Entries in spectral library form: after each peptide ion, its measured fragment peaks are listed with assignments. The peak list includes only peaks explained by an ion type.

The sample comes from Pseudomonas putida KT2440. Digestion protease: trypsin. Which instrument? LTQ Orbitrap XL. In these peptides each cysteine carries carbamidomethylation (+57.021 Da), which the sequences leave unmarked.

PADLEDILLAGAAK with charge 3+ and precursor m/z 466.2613
• 102.055(0.06) "imm. E"
• 129.066(0.09) "int AG"
• 129.102(0.20) "y1-H2O"
• 147.112(0.16) "y1"
• 200.102(0.03) "int AGA"
• 218.150(0.15) "y2"
• 229.117(0.08) "int DL"
• 242.148(0.05) "int LAG"
• 284.124(0.32) "b3"
• 346.208(0.59) "y4"
• 397.210(0.10) "b4"
• 417.245(0.79) "y5"
• 526.248(0.20) "b5"
• 530.330(1.00) "y6"
• 641.272(0.86) "b6"
• 643.414(0.42) "y7"
• 754.351(0.13) "b7"
• 867.451(0.05) "b8"
Posterior probability: 99%